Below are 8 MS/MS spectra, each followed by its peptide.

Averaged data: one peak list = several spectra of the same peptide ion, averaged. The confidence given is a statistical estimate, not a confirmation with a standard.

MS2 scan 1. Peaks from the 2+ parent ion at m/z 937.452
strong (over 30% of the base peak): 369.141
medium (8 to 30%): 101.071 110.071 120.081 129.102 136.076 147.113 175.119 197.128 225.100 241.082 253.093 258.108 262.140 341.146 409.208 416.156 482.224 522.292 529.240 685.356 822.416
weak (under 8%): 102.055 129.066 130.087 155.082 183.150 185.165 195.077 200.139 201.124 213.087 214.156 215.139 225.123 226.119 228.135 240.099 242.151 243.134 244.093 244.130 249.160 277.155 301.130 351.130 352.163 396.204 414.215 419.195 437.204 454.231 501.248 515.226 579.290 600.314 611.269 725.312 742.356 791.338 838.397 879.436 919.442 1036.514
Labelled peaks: 147.113 y1 +K, 262.140 y2 +D, 409.208 y3 +F, 522.292 y4 +L, 685.356 y5 +Y, 822.416 y6 +H, 1036.514 y8 +VN[Deamidated], 241.082 b2 +Q[Gln->pyro-Glu]E, 369.141 b3 +Q, 482.224 b4 +L, 611.269 b5 +E, 725.312 b6 +N, 838.397 b7 +L, 129.102 y1-H2O, 130.087 y1-NH3, 244.130 y2-H2O, 351.130 b3-H2O, 213.087 a2, 341.146 a3, 454.231 a4, 200.139 internal-NL-CO, 214.156 internal-QL-CO, 215.139 internal-LE-CO, 225.100 internal-N[Deamidated]H-CO, 225.123 internal-LE-H2O, 228.135 internal-NL, 240.099 internal-EQ-H2O, 242.151 internal-QL, 243.134 internal-LE, 244.093 internal-EN, 249.160 internal-YL-CO, 253.093 internal-N[Deamidated]H, 258.108 internal-EQ, 277.155 internal-YL, 301.130 internal-HY, 352.163 internal-VN[Deamidated]H, 414.215 internal-HYL, 416.156 internal-N[Deamidated]HY, 515.226 internal-VN[Deamidated]HY, 529.240 internal-N[Deamidated]HYL, 101.071 imm Q, 102.055 imm E, 110.071 imm H, 120.081 imm F, 136.076 imm Y
Candidate peptides:
* Q[Gln->pyro-Glu]EQLENLVN[Deamidated]HYLFDK | 99%
Modifications: cyclisation to pyroglutamate on Q1 and deamidation on N9 | Formula: C85H124N20O28

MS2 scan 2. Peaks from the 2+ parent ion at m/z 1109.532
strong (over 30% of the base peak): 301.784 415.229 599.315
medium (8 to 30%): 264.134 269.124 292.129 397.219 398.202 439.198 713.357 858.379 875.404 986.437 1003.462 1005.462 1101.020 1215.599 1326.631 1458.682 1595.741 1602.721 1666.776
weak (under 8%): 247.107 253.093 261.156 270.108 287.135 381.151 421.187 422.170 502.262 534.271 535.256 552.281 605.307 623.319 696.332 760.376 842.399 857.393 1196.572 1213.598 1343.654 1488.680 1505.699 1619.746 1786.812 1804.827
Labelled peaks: 261.156 y2 +NK, 415.229 y4 +PG, 502.262 y5 +S, 599.315 y6 +P, 713.357 y7 +N, 842.399 y8 +E, 1005.462 y9 +Y, 1215.599 y11 +PI, 1343.654 y12 +Q, 1458.682 y13 +D, 1595.741 y14 +H, 1666.776 y15 +A, 292.129 b2 +QY, 439.198 b3 +F, 552.281 b4 +I, 623.319 b5 +A, 760.376 b6 +H, 875.404 b7 +D, 1003.462 b8 +Q, 1213.598 b10 +PI, 1505.699 b12 +YE, 1619.746 b13 +N, 397.219 y4-H2O, 398.202 y4-NH3, 696.332 y7-NH3, 1326.631 y12-NH3, 421.187 b3-H2O, 422.170 b3-NH3, 534.271 b4-H2O, 535.256 b4-NH3, 605.307 b5-H2O, 857.393 b7-H2O, 858.379 b7-NH3, 986.437 b8-NH3, 1196.572 b10-NH3, 1488.680 b12-NH3, 1602.721 b13-NH3, 1786.812 b15-NH3, 264.134 a2, 1101.020 p-NH3²⁺, 253.093 internal-HD, 269.124 internal-PGN, 381.151 internal-HDQ
Candidate peptides:
* QYFIAHDQPIYENPSPGNK | 99%
Modifications: none | Formula: C101H144N26O31

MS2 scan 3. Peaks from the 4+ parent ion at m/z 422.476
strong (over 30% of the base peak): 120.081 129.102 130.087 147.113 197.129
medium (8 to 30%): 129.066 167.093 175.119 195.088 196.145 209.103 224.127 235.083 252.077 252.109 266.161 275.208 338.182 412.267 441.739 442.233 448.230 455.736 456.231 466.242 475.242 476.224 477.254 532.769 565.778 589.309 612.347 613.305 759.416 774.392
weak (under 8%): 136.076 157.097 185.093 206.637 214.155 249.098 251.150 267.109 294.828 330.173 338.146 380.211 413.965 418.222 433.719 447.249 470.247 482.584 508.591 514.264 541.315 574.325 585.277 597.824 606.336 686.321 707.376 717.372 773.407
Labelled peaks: 147.113 y1 +K, 275.208 y2 +K, 412.267 y3 +H, 206.637 y3²⁺, 541.315 y4 +E, 612.347 y5 +A, 759.416 y6 +F, 380.211 y6²⁺, 477.254 y8²⁺ +GH, 597.824 y10²⁺ +LQ, 482.584 y12³⁺ +NH, 606.336 b5, 514.264 b13³⁺, 129.102 y1-H2O, 130.087 y1-NH3, 532.769 y9-NH3²⁺, 338.182 b3-H2O, 475.242 b4-H2O, 476.224 b4-NH3, 589.309 b5-NH3, 717.372 b6-NH3, 773.407 b7-H2O, 774.392 b7-NH3, 455.736 b8-H2O²⁺, 456.231 b8-NH3²⁺, 214.155 a2, 418.222 p-NH3⁴⁺, 167.093 internal-GH-CO, 195.088 internal-GH, 249.098 internal-EH-H2O, 251.150 internal-HL, 252.109 internal-NH, 266.161 internal-HK, 267.109 internal-EH, 338.146 internal-AEH, 466.242 internal-AEHK, 120.081 imm F
Candidate peptides:
* QINHLQGHFAEHKK | 99%
Modifications: none | Formula: C75H115N25O20

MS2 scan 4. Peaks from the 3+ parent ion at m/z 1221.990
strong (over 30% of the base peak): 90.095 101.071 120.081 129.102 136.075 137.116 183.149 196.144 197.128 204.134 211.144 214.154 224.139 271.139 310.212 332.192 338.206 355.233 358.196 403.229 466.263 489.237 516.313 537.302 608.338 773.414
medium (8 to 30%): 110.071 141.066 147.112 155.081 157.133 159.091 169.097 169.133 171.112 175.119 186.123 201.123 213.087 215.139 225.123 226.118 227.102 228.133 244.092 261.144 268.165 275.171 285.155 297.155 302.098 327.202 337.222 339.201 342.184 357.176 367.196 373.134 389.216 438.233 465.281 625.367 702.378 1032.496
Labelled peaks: 147.112 y1 +K, 204.134 y2 +G, 275.171 y3 +A, 332.192 y4 +G, 403.229 y5 +A, 516.313 y6 +L, 702.378 y8 +GE, 773.414 y9 +A, 1032.496 y12 +GSD, 355.233 b3 +QLI, 625.367 b6 +QAA, 129.102 y1-H2O, 186.123 y2-H2O, 224.139 b2-H2O, 225.123 b2-NH3, 337.222 b3-H2O, 338.206 b3-NH3, 465.281 b4-H2O, 466.263 b4-NH3, 537.302 b5-NH3, 608.338 b6-NH3, 101.071 a1, 214.154 a2, 171.112 internal-LG, 201.123 internal-SL, 228.133 internal-VQ, 244.092 internal-DAG, 271.139 internal-QAA, 285.155 internal-GVQ, 327.202 internal-AALA, 373.134 internal-DAGE
Candidate peptides:
* QLIQAALALEGVQLGAALEREGSSLLGSDAGELAGAGK | 90%
Modifications: none | Formula: C157H267N45O55

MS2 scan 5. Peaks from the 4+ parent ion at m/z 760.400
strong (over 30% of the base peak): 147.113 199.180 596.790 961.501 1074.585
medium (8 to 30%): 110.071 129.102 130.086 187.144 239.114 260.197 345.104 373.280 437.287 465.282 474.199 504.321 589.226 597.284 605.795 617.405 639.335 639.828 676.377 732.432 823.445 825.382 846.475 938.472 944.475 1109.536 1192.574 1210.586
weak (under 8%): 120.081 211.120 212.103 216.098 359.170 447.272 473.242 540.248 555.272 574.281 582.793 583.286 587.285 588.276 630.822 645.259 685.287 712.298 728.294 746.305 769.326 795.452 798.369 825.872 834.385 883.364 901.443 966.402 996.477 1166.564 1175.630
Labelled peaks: 147.113 y1 +K, 260.197 y2 +I, 373.280 y3 +L, 187.144 y3²⁺, 504.321 y4 +M, 617.405 y5 +I, 732.432 y6 +D, 846.475 y7 +N, 961.501 y8 +D, 1074.585 y9 +L, 1175.630 y10 +T, 129.102 y1-H2O, 130.086 y1-NH3, 944.475 y8-NH3, 901.443 y16-NH3²⁺, 540.248 b5-NH3, 211.120 internal-TH-CO, 212.103 internal-PN, 216.098 internal-NT, 239.114 internal-TH, 345.104 internal-DND, 359.170 internal-PNF, 465.282 internal-IITH, 473.242 internal-DIML, 474.199 internal-NDIM, 110.071 imm H, 120.081 imm F
Candidate peptides:
* Q[Gln->pyro-Glu]FINAAKIITHPNFNGNTLDNDIMLIK | 90%
Modifications: cyclisation to pyroglutamate on Q1 | Formula: C137H216N36O40S

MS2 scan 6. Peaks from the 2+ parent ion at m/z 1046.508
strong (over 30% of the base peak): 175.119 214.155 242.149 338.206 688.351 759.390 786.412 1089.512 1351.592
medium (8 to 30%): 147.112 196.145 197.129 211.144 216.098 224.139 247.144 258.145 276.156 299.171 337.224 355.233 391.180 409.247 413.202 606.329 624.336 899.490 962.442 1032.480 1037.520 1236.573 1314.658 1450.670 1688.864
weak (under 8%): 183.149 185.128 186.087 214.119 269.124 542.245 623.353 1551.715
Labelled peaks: 147.112 y1 +K, 276.156 y2 +E, 391.180 y3 +D, 688.351 y6 +PLS, 759.390 y7 +A, 1032.480 y10 +ASD, 1089.512 y11 +G, 1236.573 y12 +F, 1351.592 y13 +D, 1450.670 y14 +V, 1551.715 y15 +T, 242.149 b2 +QI, 355.233 b3 +I, 258.145 y2-H2O, 224.139 b2-H2O, 337.224 b3-H2O, 338.206 b3-NH3, 409.247 b4-NH3, 624.336 b6-H2O, 214.155 a2, 183.149 internal-PL-CO, 185.128 internal-IA, 211.144 internal-PL, 216.098 internal-GAS, 413.202 internal-PLSD, 542.245 internal-PLSDE
Candidate peptides:
* QIIAN[Deamidated]TVDFGASDAPLSDEK | 99%
Modifications: deamidation on N5 | Formula: C90H142N22O35

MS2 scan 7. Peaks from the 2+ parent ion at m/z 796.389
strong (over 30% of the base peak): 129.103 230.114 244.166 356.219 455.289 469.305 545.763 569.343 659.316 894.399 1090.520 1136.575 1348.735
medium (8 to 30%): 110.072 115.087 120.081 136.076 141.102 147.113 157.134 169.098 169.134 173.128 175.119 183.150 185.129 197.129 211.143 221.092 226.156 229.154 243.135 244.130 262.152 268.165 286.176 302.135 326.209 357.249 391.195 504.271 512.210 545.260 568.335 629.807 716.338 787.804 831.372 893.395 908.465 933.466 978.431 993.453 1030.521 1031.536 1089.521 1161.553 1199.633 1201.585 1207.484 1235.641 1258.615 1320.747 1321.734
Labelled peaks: 175.119 y1 +R, 262.152 y2 +S, 391.195 y3 +E, 933.466 y8, 659.316 b5, 1201.585 b10, 136.076 imm Y
Candidate peptides:
* Q[Gln->pyro-Glu]RYLDLISNDESR | 90%
Modifications: cyclisation to pyroglutamate on Q1 | Formula: C67H106N20O25

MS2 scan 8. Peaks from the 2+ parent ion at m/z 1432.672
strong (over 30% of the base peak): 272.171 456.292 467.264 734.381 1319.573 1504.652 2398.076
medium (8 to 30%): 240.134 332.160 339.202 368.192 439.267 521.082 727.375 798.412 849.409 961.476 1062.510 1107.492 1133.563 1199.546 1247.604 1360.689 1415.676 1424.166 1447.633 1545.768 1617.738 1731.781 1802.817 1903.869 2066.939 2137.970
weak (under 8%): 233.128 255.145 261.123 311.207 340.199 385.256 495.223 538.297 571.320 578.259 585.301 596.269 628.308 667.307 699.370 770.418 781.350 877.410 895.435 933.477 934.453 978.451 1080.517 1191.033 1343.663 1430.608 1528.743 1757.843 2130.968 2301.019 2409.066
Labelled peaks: 272.171 y2 +PR, 385.256 y3 +I, 456.292 y4 +A, 571.320 y5 +D, 734.381 y6 +Y, 849.409 y7 +D, 978.451 y8 +E, 1107.492 y9 +E, 1319.573 y11 +PD, 1447.633 y12 +Q, 1504.652 y13 +G, 1617.738 y14 +L, 1731.781 y15 +N, 1802.817 y16 +A, 1903.869 y17 +T, 2066.939 y18 +Y, 2137.970 y19 +A, 2301.019 y20 +Y, 2398.076 y21 +P, 1199.546 y21²⁺, 240.134 b2 +Q[Gln->pyro-Glu]K, 368.192 b4 +GA, 467.264 b5 +V, 727.375 b7 +PY, 798.412 b8 +A, 961.476 b9 +Y, 1133.563 b11 +TA, 1247.604 b12 +N, 1360.689 b13 +L, 1545.768 b15 +GQ, 1757.843 b17 +PD, 2130.968 b20 +EED, 2409.066 b22 +YD, 255.145 y2-NH3, 439.267 y4-NH3, 1430.608 y12-NH3, 1191.033 y21-NH3²⁺, 1343.663 b13-NH3, 1528.743 b15-NH3, 340.199 a4, 770.418 a8, 933.477 a9, 1424.166 p-NH3²⁺, 233.128 internal-PY-CO, 261.123 internal-PY, 332.160 internal-PYA, 495.223 internal-PYAY, 596.269 internal-PYAYT, 667.307 internal-PYAYTA
Candidate peptides:
* Q[Gln->pyro-Glu]KGAVPYAYTANLGQPDEEDYDAIPR | 99%
Modifications: cyclisation to pyroglutamate on Q1 | Formula: C127H186N32O44

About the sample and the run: Species sampled: Escherichia coli. The spectra were recorded with HCD fragmentation.